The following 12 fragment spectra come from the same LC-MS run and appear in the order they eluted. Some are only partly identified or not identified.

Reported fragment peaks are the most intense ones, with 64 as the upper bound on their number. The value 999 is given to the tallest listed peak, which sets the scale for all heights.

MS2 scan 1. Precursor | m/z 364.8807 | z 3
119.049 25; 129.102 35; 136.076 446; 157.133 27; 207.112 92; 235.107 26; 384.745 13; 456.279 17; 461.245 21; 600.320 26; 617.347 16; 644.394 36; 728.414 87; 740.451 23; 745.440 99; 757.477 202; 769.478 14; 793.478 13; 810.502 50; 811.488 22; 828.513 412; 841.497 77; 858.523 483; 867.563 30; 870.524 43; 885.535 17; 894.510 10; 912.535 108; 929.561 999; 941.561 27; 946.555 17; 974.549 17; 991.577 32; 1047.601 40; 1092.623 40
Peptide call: YALKRQGRT (almost certain)
Fragment matches:
  929.561 y8
  858.523 y7
  136.076 immonium Y
  912.535 y8-17
  745.440 y6
  207.112 a2
  728.414 y6-17
  841.497 y7-17
  1092.623 parent
  600.320 y5-17
  235.107 b2
  461.245 y4
  456.279 y8-18^2+
  617.347 y5

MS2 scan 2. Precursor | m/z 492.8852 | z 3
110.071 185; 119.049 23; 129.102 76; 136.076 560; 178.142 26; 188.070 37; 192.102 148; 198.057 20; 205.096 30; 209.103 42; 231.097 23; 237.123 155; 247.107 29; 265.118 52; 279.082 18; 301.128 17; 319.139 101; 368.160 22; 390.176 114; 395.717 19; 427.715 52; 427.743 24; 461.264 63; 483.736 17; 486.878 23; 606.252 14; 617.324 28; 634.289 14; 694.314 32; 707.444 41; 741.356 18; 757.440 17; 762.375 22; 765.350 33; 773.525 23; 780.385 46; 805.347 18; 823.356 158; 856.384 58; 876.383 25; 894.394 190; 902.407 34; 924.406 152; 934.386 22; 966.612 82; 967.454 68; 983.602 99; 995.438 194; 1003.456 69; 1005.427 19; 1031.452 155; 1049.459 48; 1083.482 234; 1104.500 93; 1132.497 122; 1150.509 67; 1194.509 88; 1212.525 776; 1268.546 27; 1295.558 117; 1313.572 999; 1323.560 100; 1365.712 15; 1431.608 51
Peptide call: YTESARYTDAHY (almost certain)
Fragment matches:
  1313.572 y11
  1212.525 y10
  136.076 immonium Y
  1083.482 y9
  110.071 immonium H
  237.123 a2
  1295.558 b11
  390.176 y3
  319.139 y2
  1194.509 y10-18
  265.118 b2
  209.103 internal-AH
  247.107 b2-18
  231.097 internal-TE
  486.878 parent-18^3+
  301.128 y2-18
  606.252 y5

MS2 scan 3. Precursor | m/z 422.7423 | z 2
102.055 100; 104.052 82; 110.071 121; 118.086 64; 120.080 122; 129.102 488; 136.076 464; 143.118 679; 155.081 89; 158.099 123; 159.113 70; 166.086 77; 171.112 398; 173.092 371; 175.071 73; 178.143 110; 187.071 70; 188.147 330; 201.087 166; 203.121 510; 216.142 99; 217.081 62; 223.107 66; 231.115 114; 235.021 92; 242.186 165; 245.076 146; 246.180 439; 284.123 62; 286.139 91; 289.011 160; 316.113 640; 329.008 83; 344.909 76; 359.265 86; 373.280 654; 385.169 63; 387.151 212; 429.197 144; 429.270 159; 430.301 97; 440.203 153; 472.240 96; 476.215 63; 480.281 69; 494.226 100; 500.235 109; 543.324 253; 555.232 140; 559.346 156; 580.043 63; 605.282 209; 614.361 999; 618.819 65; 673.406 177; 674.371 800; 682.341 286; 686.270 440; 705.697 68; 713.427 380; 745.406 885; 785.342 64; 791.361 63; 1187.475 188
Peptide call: VADEALKV (almost certain)
Fragment matches:
  745.406 y7
  674.371 y6
  143.118 a2
  316.113 internal-ADE
  246.180 y2
  171.112 b2
  387.151 internal-ADEA
  559.346 y5
  429.197 internal-DEAL
  102.055 immonium E
  430.301 y4
  286.139 b3
  359.265 y3
  118.086 y1

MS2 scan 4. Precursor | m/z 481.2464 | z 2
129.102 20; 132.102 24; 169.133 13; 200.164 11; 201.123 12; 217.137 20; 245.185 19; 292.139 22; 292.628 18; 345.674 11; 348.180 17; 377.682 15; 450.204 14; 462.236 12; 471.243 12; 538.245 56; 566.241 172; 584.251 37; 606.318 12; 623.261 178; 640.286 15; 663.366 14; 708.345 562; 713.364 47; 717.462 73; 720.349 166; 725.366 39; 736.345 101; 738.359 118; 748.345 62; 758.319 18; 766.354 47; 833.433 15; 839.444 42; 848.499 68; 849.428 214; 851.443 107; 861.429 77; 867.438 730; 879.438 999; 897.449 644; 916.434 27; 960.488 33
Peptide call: none found

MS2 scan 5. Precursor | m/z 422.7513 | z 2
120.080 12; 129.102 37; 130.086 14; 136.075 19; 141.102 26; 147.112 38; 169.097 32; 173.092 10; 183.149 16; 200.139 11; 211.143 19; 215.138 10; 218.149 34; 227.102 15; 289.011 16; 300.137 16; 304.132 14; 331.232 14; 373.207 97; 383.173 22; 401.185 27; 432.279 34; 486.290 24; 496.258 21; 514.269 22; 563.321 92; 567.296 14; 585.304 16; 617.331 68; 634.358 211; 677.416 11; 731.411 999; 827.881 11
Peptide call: IPAMTIAK (almost certain)
Fragment matches:
  731.411 y7
  634.358 y6
  563.321 y5
  617.331 y6-17
  147.112 y1
  129.102 y1-18
  218.149 y2
  432.279 y4
  169.097 internal-PA
  401.185 internal-PAMT
  141.102 internal-PA-28
  514.269 b5
  496.258 b5-18
  211.143 b2
  300.137 internal-PAM
  183.149 a2
  585.304 internal-PAMTIA
  304.132 internal-AMT
  130.086 y1-17
  331.232 y3
  200.139 y2-18
  215.138 internal-TI

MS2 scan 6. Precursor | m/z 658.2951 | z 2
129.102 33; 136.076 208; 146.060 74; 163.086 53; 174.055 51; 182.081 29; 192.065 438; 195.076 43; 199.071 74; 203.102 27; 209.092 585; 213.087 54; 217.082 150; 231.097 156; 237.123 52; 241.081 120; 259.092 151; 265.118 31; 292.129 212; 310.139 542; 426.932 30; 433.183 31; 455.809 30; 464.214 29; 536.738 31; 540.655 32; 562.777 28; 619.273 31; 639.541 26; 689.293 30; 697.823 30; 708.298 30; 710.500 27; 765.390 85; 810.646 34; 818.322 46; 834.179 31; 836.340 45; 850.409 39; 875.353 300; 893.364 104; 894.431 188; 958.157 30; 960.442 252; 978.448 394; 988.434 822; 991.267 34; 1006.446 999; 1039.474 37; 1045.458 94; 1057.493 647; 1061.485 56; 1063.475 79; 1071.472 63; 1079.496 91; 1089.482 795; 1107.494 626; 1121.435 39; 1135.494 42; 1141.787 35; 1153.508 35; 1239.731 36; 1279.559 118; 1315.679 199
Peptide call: not identified

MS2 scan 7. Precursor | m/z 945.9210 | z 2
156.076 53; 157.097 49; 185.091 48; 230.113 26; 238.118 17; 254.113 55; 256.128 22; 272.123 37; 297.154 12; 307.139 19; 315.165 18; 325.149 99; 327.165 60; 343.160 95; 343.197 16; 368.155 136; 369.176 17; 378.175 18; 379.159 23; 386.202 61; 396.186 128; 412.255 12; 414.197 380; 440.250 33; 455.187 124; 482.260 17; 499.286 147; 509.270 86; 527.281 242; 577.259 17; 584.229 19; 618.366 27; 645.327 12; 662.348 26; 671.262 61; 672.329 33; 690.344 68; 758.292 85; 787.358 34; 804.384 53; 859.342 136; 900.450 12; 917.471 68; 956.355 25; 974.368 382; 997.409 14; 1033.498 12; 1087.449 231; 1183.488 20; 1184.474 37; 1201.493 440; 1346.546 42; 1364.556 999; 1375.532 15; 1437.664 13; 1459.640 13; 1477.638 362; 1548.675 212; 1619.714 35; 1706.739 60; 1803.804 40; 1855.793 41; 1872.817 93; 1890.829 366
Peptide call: unknown

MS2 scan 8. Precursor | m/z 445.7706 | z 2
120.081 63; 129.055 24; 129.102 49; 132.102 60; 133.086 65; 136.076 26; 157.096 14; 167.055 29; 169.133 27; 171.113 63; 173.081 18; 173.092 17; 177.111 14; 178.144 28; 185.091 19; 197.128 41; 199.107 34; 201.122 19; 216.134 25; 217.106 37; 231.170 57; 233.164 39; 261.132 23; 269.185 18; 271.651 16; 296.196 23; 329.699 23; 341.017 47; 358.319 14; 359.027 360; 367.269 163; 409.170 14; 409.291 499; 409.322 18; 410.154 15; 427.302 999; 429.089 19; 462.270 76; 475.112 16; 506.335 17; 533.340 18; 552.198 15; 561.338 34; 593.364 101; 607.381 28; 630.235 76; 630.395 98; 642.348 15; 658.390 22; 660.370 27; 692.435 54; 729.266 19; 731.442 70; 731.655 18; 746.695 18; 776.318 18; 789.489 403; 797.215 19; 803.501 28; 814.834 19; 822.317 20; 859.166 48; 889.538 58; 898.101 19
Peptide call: TPVSKFVL (highly likely)
Fragment matches:
  789.489 y7
  593.364 y5
  462.270 internal-VSKF
  171.113 a2
  120.081 immonium F
  132.102 y1
  231.170 y2
  692.435 y6
  199.107 b2
  660.370 b6
  658.390 internal-PVSKFV
  506.335 y4

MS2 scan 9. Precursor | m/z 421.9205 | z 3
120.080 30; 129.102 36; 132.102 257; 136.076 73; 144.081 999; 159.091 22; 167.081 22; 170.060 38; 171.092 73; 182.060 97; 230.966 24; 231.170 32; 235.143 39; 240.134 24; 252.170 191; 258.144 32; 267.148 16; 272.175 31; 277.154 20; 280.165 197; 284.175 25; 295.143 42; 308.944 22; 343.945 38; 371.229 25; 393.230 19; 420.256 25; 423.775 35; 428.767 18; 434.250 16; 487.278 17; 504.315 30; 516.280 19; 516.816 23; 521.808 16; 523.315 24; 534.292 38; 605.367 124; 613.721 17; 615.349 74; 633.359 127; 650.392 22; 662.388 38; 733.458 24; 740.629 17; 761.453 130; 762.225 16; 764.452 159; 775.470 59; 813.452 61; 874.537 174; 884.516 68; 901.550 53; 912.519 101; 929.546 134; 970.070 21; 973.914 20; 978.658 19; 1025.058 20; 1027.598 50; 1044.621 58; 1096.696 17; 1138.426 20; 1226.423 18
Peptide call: no peptide assigned

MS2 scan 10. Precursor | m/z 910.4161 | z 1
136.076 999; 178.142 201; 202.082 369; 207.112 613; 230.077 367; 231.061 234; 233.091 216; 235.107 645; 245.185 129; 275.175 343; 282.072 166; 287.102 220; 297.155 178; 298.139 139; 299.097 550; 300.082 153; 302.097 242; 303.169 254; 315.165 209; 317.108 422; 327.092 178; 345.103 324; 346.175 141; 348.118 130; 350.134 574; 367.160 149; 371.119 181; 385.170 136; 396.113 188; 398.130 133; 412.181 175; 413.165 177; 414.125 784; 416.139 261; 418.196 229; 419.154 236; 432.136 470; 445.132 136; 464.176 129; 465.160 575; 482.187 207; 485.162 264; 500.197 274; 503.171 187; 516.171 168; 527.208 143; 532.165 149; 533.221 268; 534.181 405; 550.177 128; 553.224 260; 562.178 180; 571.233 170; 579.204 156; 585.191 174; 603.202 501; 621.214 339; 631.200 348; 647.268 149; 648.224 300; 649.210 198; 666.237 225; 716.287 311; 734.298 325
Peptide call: YADDNSLL (highly likely)
Fragment matches:
  136.076 immonium Y
  235.107 b2
  207.112 a2
  465.160 b4
  350.134 b3
  299.097 internal-DNS-18
  432.136 internal-DDNS
  317.108 internal-DNS
  345.103 internal-DDN
  648.224 b6-18
  416.139 internal-ADDN
  302.097 internal-ADD
  666.237 b6
  315.165 internal-NSL
  649.210 b6-17
  562.178 b5-17
  297.155 internal-NSL-18
  579.204 b5
  245.185 y2

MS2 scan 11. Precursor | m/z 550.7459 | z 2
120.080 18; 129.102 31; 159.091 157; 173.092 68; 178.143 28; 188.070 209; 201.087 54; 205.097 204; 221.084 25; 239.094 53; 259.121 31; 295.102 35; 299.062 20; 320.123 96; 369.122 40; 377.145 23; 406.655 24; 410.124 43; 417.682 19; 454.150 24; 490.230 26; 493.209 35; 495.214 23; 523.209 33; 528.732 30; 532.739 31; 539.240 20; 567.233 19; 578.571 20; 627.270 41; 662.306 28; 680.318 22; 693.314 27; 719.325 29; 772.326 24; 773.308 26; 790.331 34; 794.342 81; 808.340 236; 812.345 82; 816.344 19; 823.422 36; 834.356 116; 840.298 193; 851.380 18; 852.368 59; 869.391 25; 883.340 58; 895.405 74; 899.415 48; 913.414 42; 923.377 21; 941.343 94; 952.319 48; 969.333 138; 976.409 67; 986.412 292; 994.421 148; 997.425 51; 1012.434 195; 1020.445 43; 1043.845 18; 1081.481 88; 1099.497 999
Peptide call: unidentified

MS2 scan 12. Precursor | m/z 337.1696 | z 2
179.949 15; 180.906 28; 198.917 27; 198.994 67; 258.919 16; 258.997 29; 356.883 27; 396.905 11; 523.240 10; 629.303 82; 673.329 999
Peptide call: no confident match

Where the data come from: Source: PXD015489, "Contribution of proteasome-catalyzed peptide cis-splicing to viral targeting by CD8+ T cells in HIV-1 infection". Sample from Homo sapiens. Sample conditions: strain: C8166; material: T cell line cells; treatment: HIV-1 IIIB infection; extract: HLA class I-bound peptides (W6/32 immunoprecipitation). Was there a digestion step? No, the peptides were measured without protease treatment. Acquired on Orbitrap Fusion Lumos.